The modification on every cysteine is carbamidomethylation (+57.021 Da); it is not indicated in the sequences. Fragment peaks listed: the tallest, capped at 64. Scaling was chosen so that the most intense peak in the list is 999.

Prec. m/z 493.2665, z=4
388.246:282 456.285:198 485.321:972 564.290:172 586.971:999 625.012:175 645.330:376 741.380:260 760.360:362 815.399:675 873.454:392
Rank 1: VIKDENGNVKLDCPAIGK
Conf.: strong
Modifications: only the fixed ones
Intensity explained: 41%
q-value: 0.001
Observed mass: 1969.037 Da
Order taken from the database: V1-K3, E5-K10, C13-K18
Annotated peaks: 456.285 (b4), 645.330 (y6), 760.360 (y7), 815.399 (y15^2), 873.454 (y8)

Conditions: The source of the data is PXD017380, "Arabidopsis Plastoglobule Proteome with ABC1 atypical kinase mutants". organism=Arabidopsis thaliana. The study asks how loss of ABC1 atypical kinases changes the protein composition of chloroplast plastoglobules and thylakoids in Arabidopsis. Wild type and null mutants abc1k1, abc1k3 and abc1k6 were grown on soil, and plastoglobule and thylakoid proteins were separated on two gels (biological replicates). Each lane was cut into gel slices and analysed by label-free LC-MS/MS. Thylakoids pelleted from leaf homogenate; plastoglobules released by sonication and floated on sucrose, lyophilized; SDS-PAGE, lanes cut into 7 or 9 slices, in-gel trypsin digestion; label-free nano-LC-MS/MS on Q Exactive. Recorded for this sample: strain: Col-0; time: 2.5 weeks growth; medium: soil, 16 hour photoperiod. Cleavage enzyme: trypsin. Instrument used: Q Exactive.